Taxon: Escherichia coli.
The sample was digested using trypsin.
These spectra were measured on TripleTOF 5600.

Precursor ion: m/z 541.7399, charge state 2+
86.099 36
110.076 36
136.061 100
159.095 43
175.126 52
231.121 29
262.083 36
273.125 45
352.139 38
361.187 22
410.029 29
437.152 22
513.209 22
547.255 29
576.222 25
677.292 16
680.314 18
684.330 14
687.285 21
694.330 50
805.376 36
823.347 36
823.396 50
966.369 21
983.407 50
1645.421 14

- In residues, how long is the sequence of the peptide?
  A total of 8 residues.

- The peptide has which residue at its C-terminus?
  R (arginine).

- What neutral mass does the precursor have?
  1081.465 Da; that is (m/z − 1.00728) times 2.

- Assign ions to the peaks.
  361.187: y3+ | 547.255: y4+ | 694.330: y5+ | 983.407: y7+ | 677.292: y5-NH3+ | 805.376: y6-H2O+ | 966.369: y7-NH3+ | 437.152: int C[Carbamidomethyl]EF | 159.095: Imm-W

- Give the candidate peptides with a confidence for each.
    VC[Carbamidomethyl]EFWADR (0.99)

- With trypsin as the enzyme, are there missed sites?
  None present.

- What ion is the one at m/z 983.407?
  m/z: 983.407 | Ion: y7+ | Description: the last 7 residues (CEFWADR), charge 1+

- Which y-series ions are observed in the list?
  y3, y4, y5 and y7.